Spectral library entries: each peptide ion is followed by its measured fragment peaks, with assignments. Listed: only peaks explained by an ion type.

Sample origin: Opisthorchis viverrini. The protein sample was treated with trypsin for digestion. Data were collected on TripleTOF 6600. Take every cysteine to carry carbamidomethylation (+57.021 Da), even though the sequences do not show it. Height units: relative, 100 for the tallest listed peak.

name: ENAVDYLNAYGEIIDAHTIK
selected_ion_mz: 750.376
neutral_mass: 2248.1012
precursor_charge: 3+
peakList:
  1260.6726: 33  # y11+i
  1259.6876: 41  # y11
  1096.5886: 90  # y10
  918.4753: 100  # y16(2+)
  910.5214: 36  # y8
  909.4429: 25  # y16-H2O(2+)
  860.9644: 36  # y15(2+)
  797.4559: 50  # y7
  779.4099: 27  # y14(2+)
  722.8799: 24  # y13(2+)
  684.3652: 47  # y6
  674.2787: 23  # b6-H2O
  511.2158: 24  # b5-H2O
  506.2285: 17  # int. DYLN
  491.2601: 18  # int. VDYL
  315.1322: 29  # b3
  297.1127: 24  # b3-H2O
  244.0999: 47  # b2
  102.0527: 21  # a1
Est. probability: 99%

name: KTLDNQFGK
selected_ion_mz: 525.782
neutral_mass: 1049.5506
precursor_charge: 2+
peakList:
  1050.5607: 100  # parent
  922.4637: 32  # y8
  847.4290: 7  # b7
  821.3978: 6  # y7
  708.3379: 12  # y6
  700.3505: 10  # b6
  593.3049: 11  # y5
  458.2695: 7  # b4
  204.1324: 5  # y2
  129.1043: 20  # y1-H2O
Est. probability: 99%